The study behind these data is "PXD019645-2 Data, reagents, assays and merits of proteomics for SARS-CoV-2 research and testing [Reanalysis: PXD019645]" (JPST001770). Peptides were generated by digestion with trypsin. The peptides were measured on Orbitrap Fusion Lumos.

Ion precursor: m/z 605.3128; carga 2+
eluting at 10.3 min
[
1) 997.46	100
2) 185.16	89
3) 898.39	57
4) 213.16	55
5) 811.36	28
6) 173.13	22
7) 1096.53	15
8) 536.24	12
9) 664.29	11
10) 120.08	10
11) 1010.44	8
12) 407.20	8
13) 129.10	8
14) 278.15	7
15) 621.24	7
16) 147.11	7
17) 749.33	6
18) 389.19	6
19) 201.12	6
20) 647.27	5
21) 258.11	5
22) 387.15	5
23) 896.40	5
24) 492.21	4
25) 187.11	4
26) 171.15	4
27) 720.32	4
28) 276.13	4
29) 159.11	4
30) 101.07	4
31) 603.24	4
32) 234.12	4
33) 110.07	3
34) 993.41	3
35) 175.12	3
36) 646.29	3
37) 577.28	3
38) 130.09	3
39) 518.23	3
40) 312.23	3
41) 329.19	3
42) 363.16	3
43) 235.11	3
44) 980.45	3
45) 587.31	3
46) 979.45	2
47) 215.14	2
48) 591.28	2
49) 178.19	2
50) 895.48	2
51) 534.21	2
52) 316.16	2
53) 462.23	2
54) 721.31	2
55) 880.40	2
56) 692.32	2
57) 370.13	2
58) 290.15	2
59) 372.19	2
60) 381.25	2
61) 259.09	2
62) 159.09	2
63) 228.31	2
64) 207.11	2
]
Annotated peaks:
y(1)	147.11
y(2)	278.15
y(3)	407.20
y(4)	536.24
y(5)	664.29
y(6)	811.36
y(7)	898.39
y(8)	997.46
y(9)	1096.53
b(2)	213.16
b(3)	312.23
y(1)-H2O	129.10
y(1)-NH3	130.09
y(3)-H2O	389.19
y(4)-H2O	518.23
y(5)-H2O	646.29
y(5)-NH3	647.27
y(8)-H2O	979.45
b(4)-H2O	381.25
a(2)	185.16
int VS-CO	159.11
int VS	187.11
int SF-CO	207.11
int SF	235.11
int QE	258.11
int EE	259.09
int FQ	276.13
int QEE	387.15
int VSFQ	462.23
int SFQE	492.21
int FQEE	534.21
immonium Q	101.07
immonium F	120.08
y(8)-H2O isotope	980.45
Putative peptide: IVVSFQEEMK (confident)
Chemical formula: C54H88N12O17S; Calculated monoisotopic mass: 1208.6111 Da; Matched intensity: 80%; Bond coverage: 9 of 9; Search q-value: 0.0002; Neutral mass: 1208.611 Da